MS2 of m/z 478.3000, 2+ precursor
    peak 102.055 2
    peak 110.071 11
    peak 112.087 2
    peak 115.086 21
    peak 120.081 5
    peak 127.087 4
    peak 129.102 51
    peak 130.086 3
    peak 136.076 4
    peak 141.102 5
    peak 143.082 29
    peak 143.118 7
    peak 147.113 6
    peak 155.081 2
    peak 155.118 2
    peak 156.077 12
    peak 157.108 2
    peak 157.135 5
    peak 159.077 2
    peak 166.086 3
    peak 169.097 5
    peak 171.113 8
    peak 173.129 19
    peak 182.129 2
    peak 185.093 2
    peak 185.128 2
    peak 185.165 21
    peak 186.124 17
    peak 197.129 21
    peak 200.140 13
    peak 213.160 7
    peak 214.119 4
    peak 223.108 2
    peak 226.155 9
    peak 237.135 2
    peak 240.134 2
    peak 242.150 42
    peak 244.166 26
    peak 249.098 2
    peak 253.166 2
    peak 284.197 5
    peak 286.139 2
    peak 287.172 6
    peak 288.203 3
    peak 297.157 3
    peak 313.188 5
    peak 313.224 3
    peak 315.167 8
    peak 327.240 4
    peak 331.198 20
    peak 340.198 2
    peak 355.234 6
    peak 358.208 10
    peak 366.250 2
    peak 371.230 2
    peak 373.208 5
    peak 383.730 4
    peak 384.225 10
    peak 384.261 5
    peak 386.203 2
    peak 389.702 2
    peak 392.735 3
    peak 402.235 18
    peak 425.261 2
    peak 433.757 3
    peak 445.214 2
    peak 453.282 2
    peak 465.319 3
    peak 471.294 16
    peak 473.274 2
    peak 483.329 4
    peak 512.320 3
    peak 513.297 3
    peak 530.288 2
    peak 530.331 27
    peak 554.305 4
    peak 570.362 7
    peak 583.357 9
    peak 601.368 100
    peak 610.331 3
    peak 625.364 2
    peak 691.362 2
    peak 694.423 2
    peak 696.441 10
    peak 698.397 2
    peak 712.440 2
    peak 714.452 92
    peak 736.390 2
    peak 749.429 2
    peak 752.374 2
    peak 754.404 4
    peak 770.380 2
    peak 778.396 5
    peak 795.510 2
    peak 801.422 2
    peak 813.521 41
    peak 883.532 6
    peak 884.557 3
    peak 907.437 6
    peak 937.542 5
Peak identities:
  147.113 y1+
  244.166 y2+
  331.198 y3+
  402.235 y4+
  530.331 y5+
  601.368 y6+
  714.452 y7+
  813.521 y8+
  884.557 y9+
  143.082 b2+
  242.150 b3+
  355.234 b4+
  712.440 b8+
  129.102 y1-H2O+
  130.086 y1-NH3+
  226.155 y2-H2O+
  313.188 y3-H2O+
  384.225 y4-H2O+
  512.320 y5-H2O+
  583.357 y6-H2O+
  696.441 y7-H2O+
  795.510 y8-H2O+
  694.423 b8-H2O+
  115.086 a2+
  327.240 a4+
  143.118 internal-AV-CO
  157.135 internal-IA-CO
  159.077 internal-AS
  171.113 internal-AV
  185.093 internal-SP
  185.128 internal-IA
  185.165 internal-VI-CO
  200.140 internal-AK
  213.160 internal-VI
  284.197 internal-AVI
  287.172 internal-KAS
  313.224 internal-IAK
  358.208 internal-AKAS
  384.261 internal-IAKA
Rank 1: AAVIAKASPK (almost certain)
PTMs: none; Precursor error: -0.8 ppm; Share of listed intensity explained: 70%; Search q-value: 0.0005; Protein match: Malate dehydrogenase, mitochondrial (mdh-2, O02640); Species: Caenorhabditis elegans; Measured neutral mass: 954.585 Da; Termini: one end was not made by the enzyme

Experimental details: Taxonomy: Caenorhabditis elegans. Conditions of this sample: strain: syp-4::ha(ie29); gfp::cosa-1(meIs8); genotype: HA-tagged SYP-4, GFP-tagged COSA-1; material: meiotic nuclei from germline; time: young adult (48 hours after L1); medium: peptone-enriched nematode growth medium with E. coli OP50; treatment: bait: anti-HA antibody (SYP-4::HA); extract: anti-HA immunoprecipitation, in-gel digestion. The peptides come from proteins digested with chymotrypsin.